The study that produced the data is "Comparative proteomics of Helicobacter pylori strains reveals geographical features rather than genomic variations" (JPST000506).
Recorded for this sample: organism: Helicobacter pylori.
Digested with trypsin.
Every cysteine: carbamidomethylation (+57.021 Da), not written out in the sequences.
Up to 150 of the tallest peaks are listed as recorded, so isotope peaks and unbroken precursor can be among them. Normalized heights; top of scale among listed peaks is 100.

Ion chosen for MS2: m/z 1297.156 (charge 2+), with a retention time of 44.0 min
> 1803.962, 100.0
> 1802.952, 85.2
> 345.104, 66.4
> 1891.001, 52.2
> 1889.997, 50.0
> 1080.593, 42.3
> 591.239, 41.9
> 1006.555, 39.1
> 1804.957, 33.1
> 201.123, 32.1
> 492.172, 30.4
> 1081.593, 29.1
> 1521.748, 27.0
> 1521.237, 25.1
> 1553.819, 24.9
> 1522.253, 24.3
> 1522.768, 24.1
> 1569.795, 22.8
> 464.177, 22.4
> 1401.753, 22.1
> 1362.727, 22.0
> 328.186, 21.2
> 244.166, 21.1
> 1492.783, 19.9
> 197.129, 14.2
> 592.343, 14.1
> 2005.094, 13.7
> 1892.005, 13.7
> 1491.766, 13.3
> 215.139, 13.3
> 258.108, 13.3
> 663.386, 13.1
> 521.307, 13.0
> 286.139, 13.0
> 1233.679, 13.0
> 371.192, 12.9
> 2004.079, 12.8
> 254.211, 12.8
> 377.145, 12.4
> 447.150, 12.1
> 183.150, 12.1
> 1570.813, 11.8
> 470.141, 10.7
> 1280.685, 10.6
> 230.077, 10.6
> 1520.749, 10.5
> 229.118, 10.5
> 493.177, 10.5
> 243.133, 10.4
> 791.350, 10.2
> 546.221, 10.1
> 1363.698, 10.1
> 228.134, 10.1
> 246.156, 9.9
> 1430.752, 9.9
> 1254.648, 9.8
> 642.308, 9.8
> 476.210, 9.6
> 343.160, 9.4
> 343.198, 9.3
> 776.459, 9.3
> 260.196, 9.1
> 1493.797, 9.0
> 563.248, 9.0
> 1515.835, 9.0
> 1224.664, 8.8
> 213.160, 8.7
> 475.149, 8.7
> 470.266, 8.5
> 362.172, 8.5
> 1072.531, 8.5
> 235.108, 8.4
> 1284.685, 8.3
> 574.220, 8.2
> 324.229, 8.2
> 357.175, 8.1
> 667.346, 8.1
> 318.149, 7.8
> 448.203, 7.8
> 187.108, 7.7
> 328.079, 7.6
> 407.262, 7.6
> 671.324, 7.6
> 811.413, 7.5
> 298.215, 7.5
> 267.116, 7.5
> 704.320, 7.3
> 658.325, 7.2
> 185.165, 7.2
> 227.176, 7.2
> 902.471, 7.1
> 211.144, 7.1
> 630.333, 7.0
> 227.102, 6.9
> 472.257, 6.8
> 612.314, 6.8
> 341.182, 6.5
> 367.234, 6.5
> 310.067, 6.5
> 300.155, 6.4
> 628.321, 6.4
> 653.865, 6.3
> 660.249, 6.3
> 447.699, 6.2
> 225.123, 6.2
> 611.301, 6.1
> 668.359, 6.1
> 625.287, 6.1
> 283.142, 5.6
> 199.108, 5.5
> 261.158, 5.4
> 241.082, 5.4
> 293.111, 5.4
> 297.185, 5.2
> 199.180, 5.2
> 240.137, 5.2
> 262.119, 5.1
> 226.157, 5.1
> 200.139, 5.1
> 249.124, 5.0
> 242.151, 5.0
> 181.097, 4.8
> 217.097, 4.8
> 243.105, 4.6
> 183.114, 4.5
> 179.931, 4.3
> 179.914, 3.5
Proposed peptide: DNDFVLSPTLEENITEIAANFIK (prob. 0.99)
Modified residues: none; Bond coverage: 16 of 22; From protein: Proline--tRNA ligase (proS, P56124); Position in protein: 101-123; Taxon: Helicobacter pylori; Measured neutral mass: 2592.297 Da; Residues whose order the peaks leave open: D1-N2, P8-L10, N13-I14, T15-E16, I22-K23
Marked peaks:
m/z 230.077: b(2)+
m/z 260.196: y(2)+
m/z 286.139: internal SPT
m/z 328.079: b(3)-NH3+
m/z 345.104: b(3)+
m/z 357.175: internal ENI
m/z 362.172: internal DFV
m/z 377.145: internal NDF
m/z 407.262: y(3)+
m/z 464.177: a(4)+
m/z 475.149: b(4)-NH3+
m/z 476.210: internal NDFV
m/z 492.172: b(4)+
m/z 493.177: b(4)+ iso1
m/z 521.307: y(4)+
m/z 563.248: a(5)+
m/z 574.220: b(5)-NH3+
m/z 591.239: b(5)+
m/z 592.343: y(5)+
m/z 663.386: y(6)+
m/z 704.320: b(6)+
m/z 776.459: y(7)+
m/z 791.350: b(7)+
m/z 1006.555: y(9)+
m/z 1233.679: y(11)+
m/z 1362.727: y(12)+
m/z 1491.766: y(13)+
m/z 1802.952: y(16)+
m/z 1803.962: y(16)+ iso1
m/z 1804.957: y(16)+ iso2
m/z 1889.997: y(17)+
m/z 1891.001: y(17)+ iso1
m/z 1892.005: y(17)+ iso2